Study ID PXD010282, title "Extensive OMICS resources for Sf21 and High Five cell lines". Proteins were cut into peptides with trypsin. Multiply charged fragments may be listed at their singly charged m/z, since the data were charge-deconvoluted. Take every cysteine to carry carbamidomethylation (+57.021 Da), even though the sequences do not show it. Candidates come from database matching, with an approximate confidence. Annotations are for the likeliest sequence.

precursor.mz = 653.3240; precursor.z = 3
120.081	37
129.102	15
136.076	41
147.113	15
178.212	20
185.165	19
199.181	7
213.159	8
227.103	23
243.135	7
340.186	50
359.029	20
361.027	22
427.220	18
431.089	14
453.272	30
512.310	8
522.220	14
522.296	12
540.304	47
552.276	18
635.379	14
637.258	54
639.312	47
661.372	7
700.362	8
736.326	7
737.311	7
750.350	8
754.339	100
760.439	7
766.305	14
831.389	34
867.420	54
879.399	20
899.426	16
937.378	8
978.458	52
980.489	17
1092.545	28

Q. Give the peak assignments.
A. 147.113 is y1, 552.276 is y5, 639.312 is y6, 754.339 is y7, 867.420 is y8, 213.159 is b2, 831.389 is b7, 978.458 is b8, 129.102 is y1-H2O, 736.326 is y7-H2O, 737.311 is y7-NH3, 453.272 is b4-NH3, 185.165 is a2, 243.135 is internal IE, 120.081 is imm(F), 136.076 is imm(Y)

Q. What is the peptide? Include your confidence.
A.
#1 VIEKN[+0.9840]DMFLLDSGGQYK: 0.95